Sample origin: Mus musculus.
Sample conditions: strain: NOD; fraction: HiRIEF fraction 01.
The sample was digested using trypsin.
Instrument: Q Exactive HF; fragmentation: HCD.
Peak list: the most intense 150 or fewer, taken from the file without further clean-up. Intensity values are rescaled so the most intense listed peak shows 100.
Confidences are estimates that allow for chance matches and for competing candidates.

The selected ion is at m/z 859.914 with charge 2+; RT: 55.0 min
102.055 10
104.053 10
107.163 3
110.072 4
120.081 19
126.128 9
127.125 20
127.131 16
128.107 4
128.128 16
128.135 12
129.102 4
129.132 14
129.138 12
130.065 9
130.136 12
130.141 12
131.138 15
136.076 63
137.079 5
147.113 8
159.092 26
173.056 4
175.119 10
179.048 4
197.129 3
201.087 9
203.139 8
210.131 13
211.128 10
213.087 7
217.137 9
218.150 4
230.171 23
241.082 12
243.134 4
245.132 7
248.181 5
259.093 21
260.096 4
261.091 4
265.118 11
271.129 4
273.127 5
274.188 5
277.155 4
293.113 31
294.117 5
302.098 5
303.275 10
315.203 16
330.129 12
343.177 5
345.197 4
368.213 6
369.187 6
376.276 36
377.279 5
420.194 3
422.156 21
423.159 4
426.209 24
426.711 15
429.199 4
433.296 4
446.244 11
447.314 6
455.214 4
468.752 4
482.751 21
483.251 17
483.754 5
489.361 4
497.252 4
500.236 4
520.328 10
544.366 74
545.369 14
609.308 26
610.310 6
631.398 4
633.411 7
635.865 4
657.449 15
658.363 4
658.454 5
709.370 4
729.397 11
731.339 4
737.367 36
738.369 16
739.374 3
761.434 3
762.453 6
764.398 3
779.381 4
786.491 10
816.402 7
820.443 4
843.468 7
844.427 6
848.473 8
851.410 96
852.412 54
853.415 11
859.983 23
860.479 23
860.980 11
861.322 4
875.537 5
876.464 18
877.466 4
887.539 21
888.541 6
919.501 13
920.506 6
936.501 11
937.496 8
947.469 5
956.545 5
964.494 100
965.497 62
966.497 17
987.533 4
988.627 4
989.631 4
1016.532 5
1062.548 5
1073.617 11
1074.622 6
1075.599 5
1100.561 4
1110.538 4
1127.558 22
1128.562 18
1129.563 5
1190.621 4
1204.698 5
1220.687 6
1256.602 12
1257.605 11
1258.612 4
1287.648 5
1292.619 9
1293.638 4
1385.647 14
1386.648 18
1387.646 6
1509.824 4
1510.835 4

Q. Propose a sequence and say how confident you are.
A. [TMT6plex]-DTYQNLYEEMLA (prob. 0.99)

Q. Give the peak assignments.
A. 964.494 = b6, 851.410 = b5, 136.076 = Imm-Y, 965.497 = b6 isotope, 852.412 = b5 isotope, 737.367 = b4, 609.308 = b3, 230.171 = intact tag, 1127.558 = b7, 422.156 = YEE internal, 127.125 = tag reporter, 1128.562 = b7 isotope, 1386.648 = b9 isotope, 966.497 = b6 2nd isotope, 128.128 = tag reporter, 127.131 = tag reporter, 738.369 = b4 isotope, 131.138 = tag reporter, 129.132 = tag reporter, 1385.647 = b9, 130.136 = tag reporter, 130.141 = tag reporter, 1256.602 = b8, 129.138 = tag reporter, 128.135 = tag reporter, 446.244 = b2, 853.415 = b5 2nd isotope, 936.501 = a6, 1257.605 = b8 isotope, 102.055 = Imm-E, 104.053 = Imm-M, 126.128 = tag reporter, 203.139 = y2, 1387.646 = b9 2nd isotope, 610.310 = b3 isotope, 137.079 = Imm-Y isotope, 947.469 = b6-NH3, 1129.563 = b7 2nd isotope, 423.159 = YEE internal isotope, 345.197 = b1, 1258.612 = b8 2nd isotope, 709.370 = a4, 1110.538 = b7-NH3, 739.374 = b4 2nd isotope

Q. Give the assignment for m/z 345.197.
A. That's b1 at m/z 345.197, in other words the first residue (D), charge 1+.

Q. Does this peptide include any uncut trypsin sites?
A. No missed cleavages.

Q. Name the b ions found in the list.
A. b1, b2, b3, b4, b5, b6, b7, b8 and b9.